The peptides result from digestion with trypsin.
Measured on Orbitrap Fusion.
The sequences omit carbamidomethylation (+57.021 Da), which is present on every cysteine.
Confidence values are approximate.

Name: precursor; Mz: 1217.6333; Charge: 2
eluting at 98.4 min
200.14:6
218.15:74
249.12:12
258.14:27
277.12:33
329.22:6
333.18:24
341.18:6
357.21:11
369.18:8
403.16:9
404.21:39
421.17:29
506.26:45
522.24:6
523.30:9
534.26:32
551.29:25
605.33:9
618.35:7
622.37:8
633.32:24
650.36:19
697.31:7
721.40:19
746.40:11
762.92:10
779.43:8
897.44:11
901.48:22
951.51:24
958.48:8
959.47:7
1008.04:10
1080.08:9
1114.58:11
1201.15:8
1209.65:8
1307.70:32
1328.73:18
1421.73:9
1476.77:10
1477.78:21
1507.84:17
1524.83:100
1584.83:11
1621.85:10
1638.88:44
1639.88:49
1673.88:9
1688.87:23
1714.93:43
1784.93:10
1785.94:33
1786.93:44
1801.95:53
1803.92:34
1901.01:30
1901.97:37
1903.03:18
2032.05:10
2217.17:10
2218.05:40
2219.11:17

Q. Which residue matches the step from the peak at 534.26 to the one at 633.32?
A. The two peaks differ by 99.06; this matches valine (V), residue mass 99.07.

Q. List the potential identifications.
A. FESGIVYNPVTLRPDQTIADAK
Reliability: 0.99
Alternative assignments: none

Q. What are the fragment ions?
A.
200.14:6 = y2-H2O
218.15:74 = y2
249.12:12 = a2
258.14:27 = internal-SGI
277.12:33 = b2
329.22:6 = ?
333.18:24 = y3
341.18:6 = ?
357.21:11 = internal-SGIV
369.18:8 = ?
403.16:9 = b4-H2O
404.21:39 = y4
421.17:29 = b4
506.26:45 = a5
522.24:6 = ?
523.30:9 = ?
534.26:32 = b5
551.29:25 = ?
605.33:9 = y11-H2O(2+)
618.35:7 = y6
622.37:8 = ?
633.32:24 = b6
650.36:19 = ?
697.31:7 = ?
721.40:19 = ?
746.40:11 = y7
762.92:10 = y14(2+)
779.43:8 = ?
897.44:11 = ?
901.48:22 = y16(2+)
951.51:24 = ?
958.48:8 = y9
959.47:7 = ?
1008.04:10 = ?
1080.08:9 = ?
1114.58:11 = y10
1201.15:8 = ?
1209.65:8 = y11-H2O
1307.70:32 = ?
1328.73:18 = ?
1421.73:9 = ?
1476.77:10 = b13
1477.78:21 = ?
1507.84:17 = ?
1524.83:100 = y14
1584.83:11 = ?
1621.85:10 = y15-NH3
1638.88:44 = y15
1639.88:49 = y15 iso1
1673.88:9 = ?
1688.87:23 = b15
1714.93:43 = ?
1784.93:10 = y16-NH3
1785.94:33 = ?
1786.93:44 = ?
1801.95:53 = y16
1803.92:34 = ?
1901.01:30 = y17
1901.97:37 = ?
1903.03:18 = ?
2032.05:10 = ?
2217.17:10 = ?
2218.05:40 = ?
2219.11:17 = ?